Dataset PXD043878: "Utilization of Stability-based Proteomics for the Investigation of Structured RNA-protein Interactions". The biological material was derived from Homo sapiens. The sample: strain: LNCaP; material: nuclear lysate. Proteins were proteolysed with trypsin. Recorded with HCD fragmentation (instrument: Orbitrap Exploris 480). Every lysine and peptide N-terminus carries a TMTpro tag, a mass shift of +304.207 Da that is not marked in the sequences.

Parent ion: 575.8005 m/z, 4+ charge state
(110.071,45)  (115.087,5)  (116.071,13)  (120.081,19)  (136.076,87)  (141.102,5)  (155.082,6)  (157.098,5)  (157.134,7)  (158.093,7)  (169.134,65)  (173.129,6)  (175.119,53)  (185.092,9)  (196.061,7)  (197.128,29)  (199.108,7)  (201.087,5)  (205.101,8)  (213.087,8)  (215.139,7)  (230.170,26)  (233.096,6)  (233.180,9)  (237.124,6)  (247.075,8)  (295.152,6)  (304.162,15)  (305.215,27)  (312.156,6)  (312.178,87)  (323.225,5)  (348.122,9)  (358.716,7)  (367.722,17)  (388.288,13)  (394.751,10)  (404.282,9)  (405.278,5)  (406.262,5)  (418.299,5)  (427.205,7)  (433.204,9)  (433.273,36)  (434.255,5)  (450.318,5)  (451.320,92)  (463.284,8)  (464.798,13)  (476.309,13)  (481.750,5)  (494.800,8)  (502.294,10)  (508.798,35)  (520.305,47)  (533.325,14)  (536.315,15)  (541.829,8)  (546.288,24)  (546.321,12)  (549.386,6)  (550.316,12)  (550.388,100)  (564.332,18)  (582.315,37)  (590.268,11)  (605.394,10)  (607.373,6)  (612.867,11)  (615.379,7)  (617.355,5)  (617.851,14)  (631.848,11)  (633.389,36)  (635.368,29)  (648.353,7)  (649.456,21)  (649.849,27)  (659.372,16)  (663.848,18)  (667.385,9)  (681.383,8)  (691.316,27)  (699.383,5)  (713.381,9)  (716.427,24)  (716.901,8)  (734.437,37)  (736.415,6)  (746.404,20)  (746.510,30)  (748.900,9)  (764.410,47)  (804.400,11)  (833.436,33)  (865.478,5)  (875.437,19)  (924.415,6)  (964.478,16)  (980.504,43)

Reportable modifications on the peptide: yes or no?
Yes, record oxidation on M7.

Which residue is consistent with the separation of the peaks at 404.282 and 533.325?
Peak-to-peak difference 129.043; matches glutamate (E), residue mass 129.043.

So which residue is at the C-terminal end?
Arginine, symbol R.

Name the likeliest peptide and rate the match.
VEVRPMM[Oxidation]YVALTYDHR, probability 0.95

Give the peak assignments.
312.18 (y2+), 136.08 (imm. Y), 175.12 (y1+), 110.07 (imm. H), 582.32 (b7++), 508.80 (b6++), 691.32 (y5+), 305.22 (cleaved tag), 875.44 (y7+), 663.85 (b8++), 533.33 (b2+), 804.40 (y6+), 590.27 (y4+), 394.75 (b4++), 713.38 (b9++), 404.28 (b1+), 748.90 (b10++), 205.10 (y3-H2O++), 158.09 (y1-NH3+), 427.21 (y3+), 295.15 (y2-NH3+)